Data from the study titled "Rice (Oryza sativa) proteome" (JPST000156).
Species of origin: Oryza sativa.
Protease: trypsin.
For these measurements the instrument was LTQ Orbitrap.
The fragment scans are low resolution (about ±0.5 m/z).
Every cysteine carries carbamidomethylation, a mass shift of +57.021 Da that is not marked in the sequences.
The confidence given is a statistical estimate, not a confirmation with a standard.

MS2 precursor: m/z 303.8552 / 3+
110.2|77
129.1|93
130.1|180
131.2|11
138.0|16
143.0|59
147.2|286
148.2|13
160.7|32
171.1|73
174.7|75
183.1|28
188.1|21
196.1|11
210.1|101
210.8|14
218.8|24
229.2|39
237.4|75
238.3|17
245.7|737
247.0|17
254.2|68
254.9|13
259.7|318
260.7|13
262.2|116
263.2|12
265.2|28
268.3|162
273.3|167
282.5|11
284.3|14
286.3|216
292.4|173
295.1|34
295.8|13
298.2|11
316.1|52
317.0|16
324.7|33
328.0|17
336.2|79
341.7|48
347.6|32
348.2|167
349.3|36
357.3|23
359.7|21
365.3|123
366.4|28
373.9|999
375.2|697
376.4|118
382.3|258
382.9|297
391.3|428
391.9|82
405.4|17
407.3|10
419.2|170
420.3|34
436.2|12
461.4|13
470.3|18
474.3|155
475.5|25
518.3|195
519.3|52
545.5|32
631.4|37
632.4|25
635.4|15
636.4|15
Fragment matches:
147.2 y1
262.2 y2
375.2 y3
188.1 y3++
474.3 y4
545.5 y5
273.3 y5++
341.7 y6++
391.3 y7++
365.3 b3
183.1 b3++
218.8 b4++
268.3 b5++
129.1 y1-H2O
130.1 y1-NH3
357.3 y3-H2O
348.2 b3-NH3
382.3 b7++ or y7-H2O++
110.2 immonium H
366.4 b3 iso1
475.5 y4 iso1
Putative peptide: KVHAVIDK
Match probability: 0.99
Lower-ranked matches: none close
Mods: none
Theoretical neutral mass: 908.5444 Da
Matched intensity: 41%
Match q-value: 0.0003
Observed mass: 908.544 Da